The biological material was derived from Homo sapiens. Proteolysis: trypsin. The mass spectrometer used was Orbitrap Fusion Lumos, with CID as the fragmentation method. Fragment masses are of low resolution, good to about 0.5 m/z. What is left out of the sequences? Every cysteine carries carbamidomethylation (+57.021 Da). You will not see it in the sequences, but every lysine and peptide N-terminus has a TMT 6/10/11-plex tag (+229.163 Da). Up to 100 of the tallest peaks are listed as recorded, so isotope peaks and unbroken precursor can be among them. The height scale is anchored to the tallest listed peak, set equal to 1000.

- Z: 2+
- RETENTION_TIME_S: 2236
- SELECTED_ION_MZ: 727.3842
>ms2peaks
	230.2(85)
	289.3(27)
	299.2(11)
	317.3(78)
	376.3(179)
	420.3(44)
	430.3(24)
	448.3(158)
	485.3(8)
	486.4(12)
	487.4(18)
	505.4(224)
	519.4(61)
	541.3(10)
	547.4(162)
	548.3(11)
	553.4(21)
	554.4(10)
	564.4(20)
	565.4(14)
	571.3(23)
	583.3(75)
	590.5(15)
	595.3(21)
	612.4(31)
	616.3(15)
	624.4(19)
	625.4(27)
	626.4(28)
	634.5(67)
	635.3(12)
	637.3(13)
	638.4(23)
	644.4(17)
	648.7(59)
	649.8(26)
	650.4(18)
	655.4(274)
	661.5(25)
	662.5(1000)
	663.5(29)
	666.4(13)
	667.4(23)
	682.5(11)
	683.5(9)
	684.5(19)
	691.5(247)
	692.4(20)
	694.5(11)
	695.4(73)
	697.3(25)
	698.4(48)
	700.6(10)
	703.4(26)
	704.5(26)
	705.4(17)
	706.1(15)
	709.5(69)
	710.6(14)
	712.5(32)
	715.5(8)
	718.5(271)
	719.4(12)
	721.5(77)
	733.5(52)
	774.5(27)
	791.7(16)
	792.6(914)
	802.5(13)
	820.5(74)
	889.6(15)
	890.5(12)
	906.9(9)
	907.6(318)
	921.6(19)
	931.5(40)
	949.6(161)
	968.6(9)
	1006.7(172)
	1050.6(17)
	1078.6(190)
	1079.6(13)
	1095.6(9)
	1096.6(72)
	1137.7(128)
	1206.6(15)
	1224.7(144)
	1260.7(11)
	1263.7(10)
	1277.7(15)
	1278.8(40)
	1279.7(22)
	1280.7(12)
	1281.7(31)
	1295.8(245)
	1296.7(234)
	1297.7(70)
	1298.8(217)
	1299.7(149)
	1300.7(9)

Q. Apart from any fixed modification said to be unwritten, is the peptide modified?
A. No, none.

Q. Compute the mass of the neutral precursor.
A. 1452.754 Da, from (m/z − 1.00728) × 2.

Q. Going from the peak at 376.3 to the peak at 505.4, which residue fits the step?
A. Subtraction gives 129.1, which matches the residue mass of glutamate (E) (129.0).

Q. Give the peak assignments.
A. a1 at 289.3, b1 at 317.3, y1 at 376.3, a2 at 420.3, b2-H2O at 430.3, b2 at 448.3, y2 at 505.4, a3 at 519.4, b3 at 547.4, b3 13C at 548.3, y3 at 634.5, b4 at 662.5, b4 13C at 663.5, y4-H2O at 703.4, y4-NH3 at 704.5, precursor-H2O(2+) at 718.5, y4 at 721.5, b5 at 733.5, y5-H2O at 774.5, y5 at 792.6, b6 at 820.5, y6 at 907.6, b7-H2O at 931.5, b7 at 949.6, y7 at 1006.7, b8 at 1078.6, b8 13C at 1079.6, y8 at 1137.7

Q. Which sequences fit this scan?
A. SMVDASEEK
Chance of being right: 99%